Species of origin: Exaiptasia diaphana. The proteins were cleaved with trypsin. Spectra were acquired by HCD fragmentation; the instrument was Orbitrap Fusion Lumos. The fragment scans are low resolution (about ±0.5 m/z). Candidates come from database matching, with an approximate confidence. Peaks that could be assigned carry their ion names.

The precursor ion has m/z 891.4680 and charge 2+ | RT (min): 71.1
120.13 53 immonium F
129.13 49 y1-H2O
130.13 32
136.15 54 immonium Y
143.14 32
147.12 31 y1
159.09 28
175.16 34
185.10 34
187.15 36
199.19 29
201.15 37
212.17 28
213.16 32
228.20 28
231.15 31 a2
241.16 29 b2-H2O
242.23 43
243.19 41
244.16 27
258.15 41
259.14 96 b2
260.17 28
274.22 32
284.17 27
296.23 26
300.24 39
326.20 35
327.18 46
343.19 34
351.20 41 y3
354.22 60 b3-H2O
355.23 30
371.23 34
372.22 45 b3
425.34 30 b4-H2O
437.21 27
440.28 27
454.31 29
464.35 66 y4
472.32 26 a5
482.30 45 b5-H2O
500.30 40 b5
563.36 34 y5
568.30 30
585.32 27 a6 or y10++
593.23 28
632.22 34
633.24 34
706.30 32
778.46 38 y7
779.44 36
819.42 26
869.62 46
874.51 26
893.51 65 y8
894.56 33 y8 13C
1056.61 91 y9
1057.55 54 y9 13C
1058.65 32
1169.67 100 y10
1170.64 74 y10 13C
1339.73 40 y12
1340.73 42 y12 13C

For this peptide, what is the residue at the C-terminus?
Lysine, i.e. K.

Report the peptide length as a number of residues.
16 amino acid residues.

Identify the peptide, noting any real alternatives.
EELAGIIYDTNVLGFK (confidence 99%)

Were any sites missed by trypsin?
No missed sites.

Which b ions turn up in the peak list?
b2, b3 and b5.

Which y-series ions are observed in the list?
y1, y3, y4, y5, y7, y8, y9, y10 and y12.

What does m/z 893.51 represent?
The annotation at m/z 893.51 is y8, which stands for the last 8 residues (DTNVLGFK), charge 1+.